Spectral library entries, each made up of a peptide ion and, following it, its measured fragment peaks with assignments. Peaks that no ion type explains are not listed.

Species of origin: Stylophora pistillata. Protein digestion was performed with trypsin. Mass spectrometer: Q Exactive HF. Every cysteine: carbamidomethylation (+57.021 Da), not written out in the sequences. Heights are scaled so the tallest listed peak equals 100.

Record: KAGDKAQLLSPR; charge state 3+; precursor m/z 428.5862
101.071 | 8.61 imm(Q) / 158.093 | 7.68 y1-NH3 / 175.119 | 100.00 y1 / 183.113 | 5.51 b2-NH3 / 200.103 | 9.05 internal AQ / 200.140 | 5.37 b2
255.146 | 14.81 y2-NH3 / 257.161 | 21.47 b3 / 272.172 | 23.29 y2 / 343.205 | 8.45 y9+++ / 348.213 | 5.65 y6-H2O++ / 354.178 | 6.47 b4-H2O
359.204 | 50.31 y3 / 372.187 | 19.24 b4 / 392.738 | 11.48 y7++ / 422.911 | 27.33 precursor-NH3+++ / 454.277 | 6.31 y4-H2O / 456.785 | 9.48 y8++
472.288 | 75.82 y4 / 500.285 | 9.53 b5 / 514.297 | 7.23 y9++ / 542.810 | 17.83 y10++ / 569.816 | 13.96 y11-NH3++ / 578.328 | 75.60 y11++
585.373 | 61.00 y5 / 695.415 | 6.57 y6-H2O / 696.404 | 11.85 y6-NH3 / 713.431 | 39.71 y6 / 784.470 | 57.41 y7
Estimated probability: 0.99